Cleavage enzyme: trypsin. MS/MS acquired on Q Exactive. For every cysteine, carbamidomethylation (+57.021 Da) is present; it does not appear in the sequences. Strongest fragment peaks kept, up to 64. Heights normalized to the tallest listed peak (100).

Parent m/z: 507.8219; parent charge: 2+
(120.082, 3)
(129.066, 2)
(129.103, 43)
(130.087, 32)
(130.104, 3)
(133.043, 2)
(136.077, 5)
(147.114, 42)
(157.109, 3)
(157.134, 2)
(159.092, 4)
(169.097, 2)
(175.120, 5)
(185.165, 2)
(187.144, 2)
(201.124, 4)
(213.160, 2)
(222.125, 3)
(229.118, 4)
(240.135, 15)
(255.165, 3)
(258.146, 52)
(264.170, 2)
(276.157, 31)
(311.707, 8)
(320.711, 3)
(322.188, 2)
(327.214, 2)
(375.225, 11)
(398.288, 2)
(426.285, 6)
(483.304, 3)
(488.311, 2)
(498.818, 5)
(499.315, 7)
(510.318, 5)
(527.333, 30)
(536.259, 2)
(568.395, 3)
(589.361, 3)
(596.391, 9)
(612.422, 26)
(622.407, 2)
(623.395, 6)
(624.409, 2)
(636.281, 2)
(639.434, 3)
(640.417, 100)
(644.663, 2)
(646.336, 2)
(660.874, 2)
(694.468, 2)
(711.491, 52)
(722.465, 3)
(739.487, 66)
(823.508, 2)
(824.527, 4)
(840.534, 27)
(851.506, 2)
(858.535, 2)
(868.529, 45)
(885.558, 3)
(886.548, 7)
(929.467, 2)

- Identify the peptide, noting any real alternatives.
  RAVVTLVEK
Confidence: 99%

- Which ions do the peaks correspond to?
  [(147.114, "y1+"), (276.157, "y2+"), (375.225, "y3+"), (488.311, "y4+"), (589.361, "y5+"), (858.535, "y8+"), (327.214, "b3+"), (426.285, "b4+"), (527.333, "b5+"), (264.170, "b5++"), (640.417, "b6+"), (320.711, "b6++"), (739.487, "b7+"), (868.529, "b8+"), (129.103, "y1-H2O+"), (130.087, "y1-NH3+"), (258.146, "y2-H2O+"), (255.165, "b5-H2O++"), (622.407, "b6-H2O+"), (623.395, "b6-NH3+"), (311.707, "b6-H2O++"), (722.465, "b7-NH3+"), (851.506, "b8-NH3+"), (398.288, "a4+"), (612.422, "a6+"), (711.491, "a7+"), (840.534, "a8+"), (498.818, "parent-H2O++"), (185.165, "internal LV-CO"), (201.124, "internal VT"), (213.160, "internal LV"), (229.118, "internal VE")]

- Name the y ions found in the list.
  y1, y2, y3, y4, y5 and y8.

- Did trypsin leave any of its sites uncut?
  Cleavage was missed after R1, for a total of 1.

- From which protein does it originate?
  Glutathione S-transferase F10 (GSTF10, P42761), residues 15 to 23; it is shared, with other genes numbering 1.